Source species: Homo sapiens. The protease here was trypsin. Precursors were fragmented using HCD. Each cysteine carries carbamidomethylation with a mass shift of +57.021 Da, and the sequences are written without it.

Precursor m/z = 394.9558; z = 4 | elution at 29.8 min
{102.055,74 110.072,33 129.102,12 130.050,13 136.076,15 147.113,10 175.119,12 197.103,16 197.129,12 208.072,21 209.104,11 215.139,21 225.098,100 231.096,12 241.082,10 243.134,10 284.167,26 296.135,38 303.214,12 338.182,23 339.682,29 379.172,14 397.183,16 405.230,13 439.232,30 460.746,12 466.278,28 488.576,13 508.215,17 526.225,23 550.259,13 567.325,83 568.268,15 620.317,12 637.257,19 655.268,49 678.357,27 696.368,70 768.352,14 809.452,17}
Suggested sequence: ISHATEELETYRK
Match probability: 0.99
Runners-up: none in contention
Modifications: none
Molecular formula: C68H109N19O24
Backbone bonds with an ion: 8 of 12
Fragment annotation: {"102.055": "immonium E", "110.072": "immonium H", "129.102": "y1-H2O+", "136.076": "immonium Y", "147.113": "y1+", "197.103": "SH-CO internal", "209.104": "HA internal", "215.139": "EL-CO internal", "225.098": "SH internal", "231.096": "TE internal", "243.134": "EL internal", "284.167": "y4++", "296.135": "SHA internal", "303.214": "y2+", "338.182": "b3+", "339.682": "y5-H2O++", "397.183": "SHAT internal", "405.230": "y6++", "460.746": "y7-H2O++", "466.278": "y3+", "488.576": "y12+++", "550.259": "ETYR internal", "567.325": "y4+", "620.317": "y10++", "678.357": "y5-H2O+", "696.368": "y5+", "768.352": "b7+", "809.452": "y6+"}